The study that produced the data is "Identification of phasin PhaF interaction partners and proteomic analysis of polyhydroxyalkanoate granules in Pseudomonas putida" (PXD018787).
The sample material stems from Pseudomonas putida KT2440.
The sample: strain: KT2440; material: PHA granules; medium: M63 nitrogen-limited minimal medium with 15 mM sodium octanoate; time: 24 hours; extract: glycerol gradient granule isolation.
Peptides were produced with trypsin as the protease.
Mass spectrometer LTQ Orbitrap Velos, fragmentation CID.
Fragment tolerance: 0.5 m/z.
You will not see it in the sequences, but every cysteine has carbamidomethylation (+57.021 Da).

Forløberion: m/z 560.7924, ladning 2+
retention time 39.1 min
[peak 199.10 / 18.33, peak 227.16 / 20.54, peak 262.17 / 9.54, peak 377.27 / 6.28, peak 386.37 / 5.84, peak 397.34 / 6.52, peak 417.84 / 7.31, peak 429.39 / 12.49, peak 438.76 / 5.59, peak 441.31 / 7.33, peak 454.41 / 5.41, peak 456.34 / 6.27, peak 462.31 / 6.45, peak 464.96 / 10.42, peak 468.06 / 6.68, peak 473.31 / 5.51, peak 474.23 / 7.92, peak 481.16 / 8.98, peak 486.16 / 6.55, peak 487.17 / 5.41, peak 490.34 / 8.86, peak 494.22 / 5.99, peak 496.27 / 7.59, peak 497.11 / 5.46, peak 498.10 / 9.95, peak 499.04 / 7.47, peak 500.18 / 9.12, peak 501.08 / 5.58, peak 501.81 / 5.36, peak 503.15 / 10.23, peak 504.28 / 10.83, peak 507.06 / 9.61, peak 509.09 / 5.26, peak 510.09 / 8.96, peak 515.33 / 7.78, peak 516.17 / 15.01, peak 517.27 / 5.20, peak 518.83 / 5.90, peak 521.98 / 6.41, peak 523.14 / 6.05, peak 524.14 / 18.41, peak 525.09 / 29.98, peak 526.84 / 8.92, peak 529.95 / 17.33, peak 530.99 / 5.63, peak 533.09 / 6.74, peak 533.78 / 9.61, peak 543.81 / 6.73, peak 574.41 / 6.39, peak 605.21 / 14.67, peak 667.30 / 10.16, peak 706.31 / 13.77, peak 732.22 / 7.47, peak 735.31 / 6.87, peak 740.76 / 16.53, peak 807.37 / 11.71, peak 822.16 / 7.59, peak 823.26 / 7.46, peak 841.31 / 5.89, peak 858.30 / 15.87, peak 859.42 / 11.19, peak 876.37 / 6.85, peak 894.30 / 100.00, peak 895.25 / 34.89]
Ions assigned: y2 = 262.17; y3 = 377.27; y4 = 490.34; y5 = 605.21; y6 = 706.31; y7 = 807.37; y8 = 894.30; y9++ = 504.28; b2 = 227.16; b5 = 516.17; b8 = 859.42; y4-NH3 = 473.31; y8-H2O = 876.37; b4-H2O = 397.34; a2 = 199.10; b5 iso1 = 517.27; y8 iso1 = 895.25
Candidates, best first:
* LISTTDLDSR (secure, 99%)
Modified residues: none; Monoisotopic mass: 1119.5772 Da; Share of listed intensity explained: 42%; Species: Pseudomonas putida; Precursor neutral mass: 1119.570 Da; Order not fixed by the main ion series: S9-R10